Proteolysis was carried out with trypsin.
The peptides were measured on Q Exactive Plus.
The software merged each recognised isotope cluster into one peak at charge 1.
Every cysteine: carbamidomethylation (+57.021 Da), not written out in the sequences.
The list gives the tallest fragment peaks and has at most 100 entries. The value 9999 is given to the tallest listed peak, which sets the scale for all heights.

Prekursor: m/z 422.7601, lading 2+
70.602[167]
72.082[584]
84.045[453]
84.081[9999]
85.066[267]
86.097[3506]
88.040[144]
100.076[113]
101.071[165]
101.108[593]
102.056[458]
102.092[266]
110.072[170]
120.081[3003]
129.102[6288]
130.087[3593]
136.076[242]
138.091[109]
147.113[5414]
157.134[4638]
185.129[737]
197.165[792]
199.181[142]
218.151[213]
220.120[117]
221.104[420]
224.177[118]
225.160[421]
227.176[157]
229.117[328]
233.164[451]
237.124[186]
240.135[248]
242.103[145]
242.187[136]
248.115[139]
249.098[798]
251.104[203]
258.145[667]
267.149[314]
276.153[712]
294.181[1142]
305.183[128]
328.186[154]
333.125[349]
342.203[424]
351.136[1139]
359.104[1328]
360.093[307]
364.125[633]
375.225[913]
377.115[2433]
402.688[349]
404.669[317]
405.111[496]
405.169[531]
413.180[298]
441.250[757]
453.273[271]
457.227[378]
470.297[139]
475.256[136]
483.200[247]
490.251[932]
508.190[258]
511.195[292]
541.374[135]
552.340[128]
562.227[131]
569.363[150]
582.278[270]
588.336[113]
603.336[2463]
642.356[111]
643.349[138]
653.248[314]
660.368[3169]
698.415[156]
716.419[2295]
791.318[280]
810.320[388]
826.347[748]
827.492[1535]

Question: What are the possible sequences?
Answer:
1. KLIDVEK (prob. 90%)

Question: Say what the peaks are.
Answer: 147.113 (y1), 276.153 (y2), 375.225 (y3), 490.251 (y4), 603.336 (y5), 716.419 (y6), 242.187 (b2), 470.297 (b4), 569.363 (b5), 698.415 (b6), 129.102 (y1-H2O), 130.087 (y1-NH3), 258.145 (y2-H2O), 224.177 (b2-H2O), 225.160 (b2-NH3), 453.273 (b4-NH3), 552.340 (b5-NH3), 101.108 (a1), 541.374 (a5), 328.186 (int. IDV), 342.203 (int. LID), 457.227 (int. IDVE), 72.082 (imm(V)), 84.045 (imm(E-H2O)), 84.081 (imm(K-NH3)), 86.097 (imm(L/I)), 88.040 (imm(D)), 102.056 (imm(E))

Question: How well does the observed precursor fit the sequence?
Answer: By calculation the m/z is 422.7606, which means an error of -1.1 ppm.